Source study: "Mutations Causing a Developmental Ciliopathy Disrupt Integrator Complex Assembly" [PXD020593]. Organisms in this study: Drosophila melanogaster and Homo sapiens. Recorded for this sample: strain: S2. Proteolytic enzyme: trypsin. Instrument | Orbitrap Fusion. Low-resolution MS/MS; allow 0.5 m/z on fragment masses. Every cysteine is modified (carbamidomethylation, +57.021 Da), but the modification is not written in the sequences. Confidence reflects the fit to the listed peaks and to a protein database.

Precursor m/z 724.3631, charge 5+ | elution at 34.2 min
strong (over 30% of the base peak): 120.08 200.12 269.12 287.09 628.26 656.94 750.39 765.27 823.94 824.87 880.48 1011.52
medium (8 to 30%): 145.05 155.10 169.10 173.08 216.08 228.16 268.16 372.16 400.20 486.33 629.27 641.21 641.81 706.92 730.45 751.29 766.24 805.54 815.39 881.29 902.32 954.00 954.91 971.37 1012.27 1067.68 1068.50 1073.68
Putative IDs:
1. ATNIPAVQANKFDIIDFLFSMSEYHHPENIR (confident)
Modifications: none; Molecular formula: C164H245N43O48S; Precursor error: +0.5 ppm; Protein's organism: Drosophila melanogaster
Peak annotations: 628.26: y5, 765.27: y6, 902.32: y7, 641.21: y10²⁺, 823.94: y13²⁺, 954.00: y15²⁺, 1011.52: y16²⁺, 1068.50: y17²⁺, 1073.68: y27³⁺, 173.08: b2, 287.09: b3, 400.20: b4, 155.10: b2-H2O, 269.12: b3-H2O, 145.05: a2, 372.16: a4, 750.39: y12²⁺ or y18³⁺, 880.48: y14²⁺ or y21³⁺, 120.08: immonium F, 629.27: y5 isotope, 766.24: y6 isotope